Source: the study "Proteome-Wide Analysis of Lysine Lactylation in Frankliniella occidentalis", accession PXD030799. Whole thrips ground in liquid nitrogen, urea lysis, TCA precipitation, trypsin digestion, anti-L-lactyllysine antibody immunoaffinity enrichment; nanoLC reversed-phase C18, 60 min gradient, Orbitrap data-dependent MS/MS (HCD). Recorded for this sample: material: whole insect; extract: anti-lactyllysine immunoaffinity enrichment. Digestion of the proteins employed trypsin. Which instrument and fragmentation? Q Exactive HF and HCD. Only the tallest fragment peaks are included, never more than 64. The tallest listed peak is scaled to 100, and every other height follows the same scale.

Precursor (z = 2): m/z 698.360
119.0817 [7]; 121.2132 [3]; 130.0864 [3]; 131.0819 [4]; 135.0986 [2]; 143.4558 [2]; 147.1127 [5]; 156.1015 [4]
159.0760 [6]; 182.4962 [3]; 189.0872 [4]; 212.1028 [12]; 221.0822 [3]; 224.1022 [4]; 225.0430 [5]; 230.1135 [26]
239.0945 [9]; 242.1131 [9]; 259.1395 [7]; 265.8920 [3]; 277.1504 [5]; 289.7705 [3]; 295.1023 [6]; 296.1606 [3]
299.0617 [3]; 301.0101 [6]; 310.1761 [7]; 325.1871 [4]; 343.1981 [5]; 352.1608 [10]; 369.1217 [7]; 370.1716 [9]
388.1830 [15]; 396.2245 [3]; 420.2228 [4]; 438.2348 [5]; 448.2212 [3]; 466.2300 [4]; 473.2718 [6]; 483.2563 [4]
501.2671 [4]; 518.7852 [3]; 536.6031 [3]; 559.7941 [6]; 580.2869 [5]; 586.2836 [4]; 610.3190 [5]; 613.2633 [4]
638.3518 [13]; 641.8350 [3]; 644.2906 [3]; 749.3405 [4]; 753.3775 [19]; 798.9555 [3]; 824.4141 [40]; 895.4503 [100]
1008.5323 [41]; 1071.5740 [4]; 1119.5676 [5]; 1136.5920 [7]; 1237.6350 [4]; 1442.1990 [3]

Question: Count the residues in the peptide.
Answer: 12 residues long.

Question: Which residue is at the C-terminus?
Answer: That is lysine (K).

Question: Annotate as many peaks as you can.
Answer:
147.11	y1 +K
310.18	y2 +Y
438.23	y3 +Q
638.35	y4 +K[+72.0211]
753.38	y5 +D
824.41	y6 +A
895.45	y7 +A
1008.53	y8 +I
1136.59	y9 +Q
1237.64	y10 +T
159.08	b2 +AS
388.18	b4 +TQ
501.27	b5 +I
130.09	y1-17
420.22	y3-18
1119.57	y9-17
559.79	y9-18(2+)
610.32	y10-18(2+)
242.11	b3-18
370.17	b4-18
483.26	b5-18
131.08	a2
473.27	a5
189.09	internal ST
212.10	internal TQ-18
230.11	internal TQ
325.19	internal TQI-18
343.20	internal TQI

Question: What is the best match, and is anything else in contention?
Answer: ASTQIAADK[+72.0211]QYK
Assignment confidence: 0.90

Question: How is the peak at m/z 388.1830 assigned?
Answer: You are looking at b4 at m/z 388.1830, which corresponds to the first 4 residues (ASTQ), charge 1+.

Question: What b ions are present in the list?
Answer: b2, b4 and b5.

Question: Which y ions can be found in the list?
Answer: y1, y2, y3, y4, y5, y6, y7, y8, y9 and y10.